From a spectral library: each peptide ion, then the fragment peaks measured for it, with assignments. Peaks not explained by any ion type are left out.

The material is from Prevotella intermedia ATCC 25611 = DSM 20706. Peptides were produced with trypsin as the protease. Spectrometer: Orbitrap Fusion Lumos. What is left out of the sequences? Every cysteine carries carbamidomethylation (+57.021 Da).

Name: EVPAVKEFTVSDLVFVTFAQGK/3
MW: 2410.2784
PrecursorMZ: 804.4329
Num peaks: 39
120.0805 36 imm(F)
129.1019 20 y1-H2O+
141.1018 7 int. PA-CO
169.0970 24 int. PA
186.1232 7 y2-H2O+
197.1288 10 int. VP
201.1232 94 a2+
204.1342 22 y2+
219.1490 16 int. VF-CO
229.1181 30 b2+
247.1442 12 int. VF
249.1227 11 int. FT
268.1656 11 int. VPA
314.1818 10 y3-H2O+
315.1664 16 y3-NH3+
320.1598 7 int. TFA
330.1805 12 int. FTV-H2O
332.1929 23 y3+
348.1924 9 int. FTV
396.2604 9 int. PAVK
403.2306 33 y4+
525.3028 9 int. PAVKE
550.2997 36 y5+
585.3141 7 b11-H2O++
594.3214 16 b11++
651.3470 70 y6+
672.3694 9 int. PAVKEF
735.4052 13 b7-H2O+
750.4149 54 y7+
897.4832 100 y8+
983.5165 8 b9-H2O+
996.5526 34 y9+
1001.5349 8 b9+
1169.6216 7 b11-H2O+
1187.6285 17 b11+
1284.6531 8 b12-H2O+
1285.6427 11 b12-NH3+
1302.6578 25 b12+
1311.6963 11 y12+
Confidence: 99%

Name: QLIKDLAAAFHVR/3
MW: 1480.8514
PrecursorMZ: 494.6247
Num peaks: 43
101.0705 7 a1+
110.0709 23 imm(H)
120.0804 50 imm(F)
143.0811 8 int. AA
175.1187 39 y1+
201.1230 15 int. DL-CO
206.1266 33 y3++
214.1547 32 a2+
224.1391 17 b2-H2O+
225.1231 7 b2-NH3+
229.1181 8 int. DL
242.1498 15 b2+
242.1861 9 int. IK
274.1871 32 y2+
279.6608 38 y4++
285.1339 7 int. FH
290.6761 7 b5-H2O++
300.1551 7 int. DLA
315.1795 22 y5++
337.2235 8 b3-H2O+
350.6977 16 y6++
355.2342 7 b3+
357.2132 11 int. IKD
386.2160 7 y7++
394.2189 9 y3-NH3+
411.2460 91 y3+
428.2498 14 int. KDLA
488.6203 22 p-H2O+++
488.9515 27 p-NH3+++
558.3141 98 y4+
564.3199 27 y10++
580.3441 8 b5-H2O+
581.3301 29 b5-NH3+
629.3510 100 y5+
694.4127 20 b6-NH3+
700.3878 94 y6+
764.4661 6 b7-H2O+
765.4517 15 b7-NH3+
771.4249 50 y7+
835.5037 7 b8-H2O+
836.4884 9 b8-NH3+
884.5083 17 y8+
999.5349 31 y9+
Confidence: 99%

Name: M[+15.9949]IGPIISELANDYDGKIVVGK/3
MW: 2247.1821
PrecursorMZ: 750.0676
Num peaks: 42
129.1019 30 y1-H2O+
130.0860 5 y1-NH3+
136.0755 17 imm(Y)
147.1125 14 y1+
155.0811 15 int. GP
183.1490 16 int. PI-CO
186.1234 5 y2-H2O+
197.1284 9 b2-CH4SO+
204.1341 39 y2+
211.1440 14 int. PI
217.0817 11 int. SE
233.1317 100 a2+
254.1501 13 b3-CH4SO+
261.1268 42 b2+
268.1654 26 int. IGP
303.2027 28 y3+
312.1558 5 int. ISE-H2O
318.1482 27 b3+
324.2269 5 int. PII
330.1656 8 int. ISE
381.2490 6 int. IGPI
402.2714 16 y4+
515.3560 11 y5+
528.2872 6 b5+
577.3678 6 b6-CH4SO+
604.3201 7 y11++
604.8198 9 y11++ isotope
641.3681 6 b6+
700.4726 15 y7+
804.4207 7 y15++
804.9174 10 y15++ isotope
815.4995 18 y8+
978.5591 10 y9+
994.5391 9 y19++
1093.5920 11 y10+
1207.6243 15 y11+
1208.6321 16 y11+ isotope
1261.6522 6 y12-NH3+
1278.6682 20 y12+
1391.7626 8 y13+
1503.7759 5 y14-NH3+
1607.8323 9 y15+
Confidence: 99%

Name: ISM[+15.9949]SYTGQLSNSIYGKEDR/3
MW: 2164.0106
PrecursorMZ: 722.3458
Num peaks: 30
136.0754 67 imm(Y)
173.1283 28 a2+
175.1187 44 y1+
186.0872 18 int. GQ
186.1236 20 int. GK
201.1233 22 b2+
235.0747 41 int. SM[+15.9949]
287.1353 24 int. TGQ
290.1464 22 y2+
322.1066 15 int. SM[+15.9949]S
419.1893 23 y3+
584.7830 17 y10++
604.3061 63 y5+
641.3271 19 y11++
733.8661 50 y13++
767.3692 100 y6+
784.3900 70 y14++
865.9214 39 y15++
880.4569 17 y7+
900.4324 13 y16-H2O++
909.4371 68 y16++
967.4827 37 y8+
982.9520 14 y17++
994.4697 21 y18-CH4SO++
1026.4713 19 y18++
1081.5278 41 y9+
1151.5328 15 y10-NH3+
1168.5610 87 y10+
1281.6444 48 y11+
1466.7262 23 y13+
Confidence: 99%

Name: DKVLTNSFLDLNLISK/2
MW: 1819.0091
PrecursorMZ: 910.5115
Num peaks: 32
120.0805 24 imm(F)
129.1019 78 y1-H2O+
130.0859 15 y1-NH3+
147.1125 24 y1+
201.1234 13 int. IS
226.1187 62 b2-H2O+
228.1342 23 int. LN
229.1180 16 int. LD
234.1448 79 y2+
244.1290 78 b2+
315.2017 14 a3+
325.1873 77 b3-H2O+
341.2183 23 int. LNL
343.1614 17 int. DLN
343.1978 100 b3+
347.2289 25 y3+
456.2461 23 int. LDLN
456.2830 35 b4+
460.3141 29 y4+
574.3564 35 y5+
687.4409 36 y6+
802.4677 32 y7+
915.5519 20 y8+
1062.6201 32 y9+
1133.5844 27 b10+
1149.6581 31 y10+
1246.6630 18 b11+
1263.6965 21 y11+
1360.7141 13 b12+
1364.7434 64 y12+
1477.8307 45 y13+
1576.8820 16 y14+
Confidence: 99%